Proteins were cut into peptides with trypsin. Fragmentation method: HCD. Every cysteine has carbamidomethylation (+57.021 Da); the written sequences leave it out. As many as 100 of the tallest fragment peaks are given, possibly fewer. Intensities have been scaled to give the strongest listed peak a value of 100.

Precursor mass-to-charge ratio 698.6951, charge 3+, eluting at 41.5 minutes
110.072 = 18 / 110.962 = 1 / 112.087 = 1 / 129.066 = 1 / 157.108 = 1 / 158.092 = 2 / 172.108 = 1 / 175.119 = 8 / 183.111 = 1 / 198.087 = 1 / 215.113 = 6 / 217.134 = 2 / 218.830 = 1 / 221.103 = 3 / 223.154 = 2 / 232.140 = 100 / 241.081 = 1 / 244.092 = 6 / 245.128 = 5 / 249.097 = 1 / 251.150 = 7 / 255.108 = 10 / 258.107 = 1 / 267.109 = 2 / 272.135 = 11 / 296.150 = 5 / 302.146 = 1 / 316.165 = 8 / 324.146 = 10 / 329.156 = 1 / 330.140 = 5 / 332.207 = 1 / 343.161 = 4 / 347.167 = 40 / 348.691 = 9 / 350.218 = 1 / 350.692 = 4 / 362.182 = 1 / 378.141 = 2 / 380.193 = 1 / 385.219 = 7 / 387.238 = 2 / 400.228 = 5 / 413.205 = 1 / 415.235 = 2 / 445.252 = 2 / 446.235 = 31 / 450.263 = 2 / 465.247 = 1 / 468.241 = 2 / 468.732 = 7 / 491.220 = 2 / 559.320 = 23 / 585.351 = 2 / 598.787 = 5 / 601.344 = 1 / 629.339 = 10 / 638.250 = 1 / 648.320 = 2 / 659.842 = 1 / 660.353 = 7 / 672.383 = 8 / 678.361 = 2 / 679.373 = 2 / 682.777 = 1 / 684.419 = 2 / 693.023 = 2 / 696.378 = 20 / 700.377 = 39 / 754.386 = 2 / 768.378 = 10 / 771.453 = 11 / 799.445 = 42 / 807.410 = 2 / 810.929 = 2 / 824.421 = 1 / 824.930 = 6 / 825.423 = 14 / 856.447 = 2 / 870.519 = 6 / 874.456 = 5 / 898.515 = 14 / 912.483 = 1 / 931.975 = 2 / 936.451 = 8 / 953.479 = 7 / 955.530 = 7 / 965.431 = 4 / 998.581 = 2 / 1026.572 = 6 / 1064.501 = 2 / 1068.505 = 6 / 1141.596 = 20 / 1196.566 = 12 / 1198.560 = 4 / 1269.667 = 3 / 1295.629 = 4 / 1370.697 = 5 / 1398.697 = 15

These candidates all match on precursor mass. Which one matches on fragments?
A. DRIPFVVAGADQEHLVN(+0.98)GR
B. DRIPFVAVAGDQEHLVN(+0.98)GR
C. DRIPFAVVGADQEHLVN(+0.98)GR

C: DRIPFAVVGADQEHLVN(+0.98)GR.

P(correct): 99%
Marked peaks: 175.119 is y1; 232.140 is y2; 347.167 is y3; 446.235 is y4; 559.320 is y5; 696.378 is y6; 348.691 is y6 2+; 825.423 is y7; 953.479 is y8; 1068.505 is y9; 1196.566 is y11; 598.787 is y11 2+; 1295.629 is y12; 648.320 is y12 2+; 660.353 is y18 3+; 272.135 is b2; 385.219 is b3; 629.339 is b5; 700.377 is b6; 350.692 is b6 2+; 799.445 is b7; 400.228 is b7 2+; 898.515 is b8; 955.530 is b9; 1026.572 is b10; 1141.596 is b11; 1269.667 is b12; 1398.697 is b13; 768.378 is b14 2+; 824.930 is b15 2+; 874.456 is b16 2+; 931.975 is b17 2+; 157.108 is y1-H2O; 158.092 is y1-NH3; 215.113 is y2-NH3; 329.156 is y3-H2O; 330.140 is y3-NH3; 807.410 is y7-H2O; 936.451 is y8-NH3; 468.241 is y8-H2O 2+; 468.732 is y8-NH3 2+; 255.108 is b2-NH3; 465.247 is b4-NH3; 601.344 is a5; 672.383 is a6; 771.453 is a7; 870.519 is a8; 998.581 is a10; 1370.697 is a13; 693.023 is p-NH3 3+; 129.066 is int GA; 217.134 is int PF-CO; 223.154 is int HL-CO; 244.092 is int DQ; 245.128 is int PF; 249.097 is int EH-H2O; 251.150 is int HL; 258.107 is int QE; 267.109 is int EH; 316.165 is int PFA; 343.161 is int VGAD; 350.218 is int HLV; 362.182 is int EHL-H2O; 380.193 is int EHL; 415.235 is int PFAV; 110.072 is imm H; 112.087 is imm R-NH3